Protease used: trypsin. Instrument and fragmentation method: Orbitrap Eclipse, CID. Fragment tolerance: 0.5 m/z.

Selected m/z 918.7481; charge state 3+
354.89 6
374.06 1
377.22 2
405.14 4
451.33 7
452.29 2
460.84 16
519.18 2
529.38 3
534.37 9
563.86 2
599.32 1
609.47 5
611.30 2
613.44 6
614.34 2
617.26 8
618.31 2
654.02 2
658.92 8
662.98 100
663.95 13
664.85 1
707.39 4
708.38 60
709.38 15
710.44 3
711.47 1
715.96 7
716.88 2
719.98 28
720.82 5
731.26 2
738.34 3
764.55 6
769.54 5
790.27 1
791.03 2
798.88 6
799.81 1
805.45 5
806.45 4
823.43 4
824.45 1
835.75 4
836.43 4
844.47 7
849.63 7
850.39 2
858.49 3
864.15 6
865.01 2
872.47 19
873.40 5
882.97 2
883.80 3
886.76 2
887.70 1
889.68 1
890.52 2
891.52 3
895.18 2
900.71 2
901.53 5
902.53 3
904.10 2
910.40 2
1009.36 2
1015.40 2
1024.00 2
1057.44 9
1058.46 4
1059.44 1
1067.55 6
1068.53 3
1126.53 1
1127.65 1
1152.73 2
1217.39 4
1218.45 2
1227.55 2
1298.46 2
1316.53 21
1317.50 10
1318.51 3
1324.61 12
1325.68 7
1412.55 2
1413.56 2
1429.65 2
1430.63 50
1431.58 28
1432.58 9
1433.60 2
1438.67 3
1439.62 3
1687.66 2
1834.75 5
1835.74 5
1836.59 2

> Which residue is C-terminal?
Lysine, i.e. K.

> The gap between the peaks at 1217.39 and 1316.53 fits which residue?
Difference 99.14, in line with valine (V) (residue mass 99.07).

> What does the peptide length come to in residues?
Number of residues: 18.

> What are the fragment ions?
m/z 451.33: y1
m/z 611.30: y2
m/z 708.38: y3
m/z 823.43: y4
m/z 460.84: y5(2+)
m/z 1067.55: y6
m/z 534.37: y6(2+)
m/z 1227.55: y7
m/z 1324.61: y8
m/z 662.98: y8(2+)
m/z 1438.67: y9
m/z 719.98: y9(2+)
m/z 769.54: y10(2+)
m/z 738.34: b4
m/z 910.40: b6
m/z 1057.44: b7
m/z 1217.39: b8
m/z 1316.53: b9
m/z 658.92: b9(2+)
m/z 1430.63: b10
m/z 715.96: b10(2+)
m/z 764.55: b11(2+)
m/z 1687.66: b12
m/z 844.47: b12(2+)
m/z 1834.75: b13
m/z 1024.00: b15(2+)
m/z 805.45: y4-H2O
m/z 1413.56: b10-NH3
m/z 452.29: y1 13C
m/z 709.38: y3 13C
m/z 824.45: y4 13C
m/z 1058.46: b7 13C
m/z 1068.53: y6 13C
m/z 1218.45: b8 13C
m/z 1317.50: b9 13C
m/z 1325.68: y8 13C
m/z 1431.58: b10 13C
m/z 1439.62: y9 13C
m/z 1835.74: b13 13C

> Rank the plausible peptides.
[TMTpro]-GC[Carbamidomethyl]SEGDFC[Carbamidomethyl]VNPC[Carbamidomethyl]FPDPC[Carbamidomethyl]K[TMTpro]
Chance of being right: 0.99
Close rivals: none close